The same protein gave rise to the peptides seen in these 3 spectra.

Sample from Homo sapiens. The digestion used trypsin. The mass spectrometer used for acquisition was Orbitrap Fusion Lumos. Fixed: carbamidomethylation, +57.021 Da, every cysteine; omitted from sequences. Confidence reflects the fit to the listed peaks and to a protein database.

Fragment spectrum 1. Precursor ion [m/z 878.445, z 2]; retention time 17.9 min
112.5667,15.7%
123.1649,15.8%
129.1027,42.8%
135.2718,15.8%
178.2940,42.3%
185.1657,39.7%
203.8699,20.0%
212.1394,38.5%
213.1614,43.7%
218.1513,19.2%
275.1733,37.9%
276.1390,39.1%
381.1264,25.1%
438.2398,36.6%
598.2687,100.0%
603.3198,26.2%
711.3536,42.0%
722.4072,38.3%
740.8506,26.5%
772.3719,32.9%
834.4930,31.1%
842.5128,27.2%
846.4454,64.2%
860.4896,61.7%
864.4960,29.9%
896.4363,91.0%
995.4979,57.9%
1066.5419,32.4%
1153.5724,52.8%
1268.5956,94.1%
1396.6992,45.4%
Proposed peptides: {"LVM[Oxidation]KDSAVNAICYGAK": "very high, 99%"}
Ion assignments: y1-H2O = 129.1027, a2 = 185.1657, b2 = 213.1614, y2 = 218.1513, y3 = 275.1733, int. M[Oxidation]K = 276.1390, int. CYG = 381.1264, y4 = 438.2398, y5 = 598.2687, b5 = 603.3198, y6 = 711.3536, y14 2+ = 772.3719, precursor-CH4SO 2+ = 846.4454, y8 = 896.4363, y9 = 995.4979, y10 = 1066.5419, y11 = 1153.5724, y12 = 1268.5956, y13 = 1396.6992

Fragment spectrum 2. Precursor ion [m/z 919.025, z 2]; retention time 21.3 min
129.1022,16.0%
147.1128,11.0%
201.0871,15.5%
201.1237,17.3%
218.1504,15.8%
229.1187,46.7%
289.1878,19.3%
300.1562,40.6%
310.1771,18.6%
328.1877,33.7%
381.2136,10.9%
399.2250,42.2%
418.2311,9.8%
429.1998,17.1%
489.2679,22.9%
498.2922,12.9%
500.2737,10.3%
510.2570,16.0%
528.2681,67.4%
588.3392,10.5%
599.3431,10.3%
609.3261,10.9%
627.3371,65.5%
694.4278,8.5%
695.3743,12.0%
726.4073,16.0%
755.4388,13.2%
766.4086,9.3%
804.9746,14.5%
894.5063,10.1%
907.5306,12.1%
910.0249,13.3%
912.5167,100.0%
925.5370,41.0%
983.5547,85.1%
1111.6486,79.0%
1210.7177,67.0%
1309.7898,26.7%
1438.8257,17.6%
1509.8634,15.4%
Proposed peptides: {"EVVAEVVKAPQVVAEAAK": "very high, 99%"}
Ion assignments: y1-H2O = 129.1022, y1 = 147.1128, int. AE = 201.0871, a2 = 201.1237, y2 = 218.1504, b2 = 229.1187, y3 = 289.1878, int. VAE = 300.1562, b3-H2O = 310.1771, b3 = 328.1877, b4-H2O = 381.2136, b4 = 399.2250, y4 = 418.2311, y5 = 489.2679, a5 = 500.2737, b5-H2O = 510.2570, b5 = 528.2681, y6 = 588.3392, a6 = 599.3431, b6-H2O = 609.3261, b6 = 627.3371, b7 = 726.4073, y15 2+ = 755.4388, y16 2+ = 804.9746, y9-H2O = 894.5063, b9-H2O = 907.5306, precursor-H2O 2+ = 910.0249, y9 = 912.5167, b9 = 925.5370, y10 = 983.5547, y11 = 1111.6486, y12 = 1210.7177, y13 = 1309.7898, y14 = 1438.8257, y15 = 1509.8634

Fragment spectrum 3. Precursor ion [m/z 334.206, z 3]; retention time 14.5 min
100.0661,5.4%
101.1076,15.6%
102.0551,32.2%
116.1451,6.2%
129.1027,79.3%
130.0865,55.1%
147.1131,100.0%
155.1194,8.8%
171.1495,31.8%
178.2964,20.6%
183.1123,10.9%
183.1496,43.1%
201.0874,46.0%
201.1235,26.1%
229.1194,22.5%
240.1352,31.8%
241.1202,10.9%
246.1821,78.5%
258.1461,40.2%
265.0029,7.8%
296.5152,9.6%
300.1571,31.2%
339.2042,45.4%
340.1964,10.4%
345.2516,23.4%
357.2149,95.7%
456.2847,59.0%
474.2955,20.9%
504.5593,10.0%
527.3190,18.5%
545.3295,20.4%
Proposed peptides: {"KEVVAEVVK": "very high, 99%"}
Ion assignments: a1 = 101.1076, imm E = 102.0551, y1-H2O = 129.1027, y1-NH3 = 130.0865, y1 = 147.1131, int. AE = 201.0874, int. EV-CO = 201.1235, int. EV = 229.1194, b2-H2O = 240.1352, b2-NH3 = 241.1202, y2 = 246.1821, b2 = 258.1461, int. VAE = 300.1571, b3-H2O = 339.2042, y3 = 345.2516, b3 = 357.2149, b4 = 456.2847, y4 = 474.2955, b5 = 527.3190, y5 = 545.3295

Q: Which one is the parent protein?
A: H/ACA ribonucleoprotein complex subunit DKC1 (DKC1, O60832).

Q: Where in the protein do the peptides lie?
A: LVMKDSAVNAICYGAK (299-314), KEVVAEVVK (425-433), EVVAEVVKAPQVVAEAAK (426-443).

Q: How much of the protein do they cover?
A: 7% of the sequence (35 out of 514 residues).